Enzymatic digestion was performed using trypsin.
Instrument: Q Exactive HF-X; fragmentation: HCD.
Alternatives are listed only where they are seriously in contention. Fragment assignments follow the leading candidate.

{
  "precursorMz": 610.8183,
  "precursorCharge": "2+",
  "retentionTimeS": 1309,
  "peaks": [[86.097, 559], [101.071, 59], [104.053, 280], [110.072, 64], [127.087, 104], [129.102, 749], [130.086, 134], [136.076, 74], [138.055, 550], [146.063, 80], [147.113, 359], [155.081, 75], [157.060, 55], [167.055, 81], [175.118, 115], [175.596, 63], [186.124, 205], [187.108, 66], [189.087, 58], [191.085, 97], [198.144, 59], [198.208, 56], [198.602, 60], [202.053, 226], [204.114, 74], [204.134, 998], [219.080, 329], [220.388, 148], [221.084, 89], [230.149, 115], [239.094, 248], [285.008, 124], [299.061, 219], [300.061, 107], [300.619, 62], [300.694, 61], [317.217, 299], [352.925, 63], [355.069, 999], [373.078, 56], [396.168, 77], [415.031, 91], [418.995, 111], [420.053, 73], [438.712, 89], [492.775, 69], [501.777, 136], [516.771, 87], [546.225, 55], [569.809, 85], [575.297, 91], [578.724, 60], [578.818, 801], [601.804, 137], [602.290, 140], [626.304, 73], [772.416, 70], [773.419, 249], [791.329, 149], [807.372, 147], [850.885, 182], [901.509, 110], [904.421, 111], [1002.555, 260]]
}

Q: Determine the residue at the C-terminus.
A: It is lysine (K).

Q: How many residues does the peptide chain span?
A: It has 11 residues.

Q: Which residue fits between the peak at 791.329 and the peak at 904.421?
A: The difference is 113.092, which corresponds to leucine or isoleucine (L/I), residue mass 113.084.

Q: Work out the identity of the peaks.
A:
- Imm-L/I, 86.10
- Imm-M, 104.05
- y1-H2O, 129.10
- y1-NH3, 130.09
- y1, 147.11
- b2-CH4SO, 155.08
- y2-H2O, 186.12
- y2-NH3, 187.11
- a2, 191.09
- y2, 204.13
- b2, 219.08
- y3, 317.22
- b7 2+, 396.17
- y9-H2O 2+, 492.78
- y9 2+, 501.78
- b5-NH3, 546.23
- y10 2+, 575.30
- precursor-CH4SO 2+, 578.82
- precursor-H2O 2+, 601.80
- y7, 773.42
- b7, 791.33
- y8, 901.51
- b8, 904.42
- y9, 1002.56

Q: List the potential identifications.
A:
  AM[+15.9949]TKDNNLLGK: 99%

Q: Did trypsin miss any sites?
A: n = 1; after K4.

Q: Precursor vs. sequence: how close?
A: Calculation gives m/z 610.8188, hence an error of -0.8 ppm.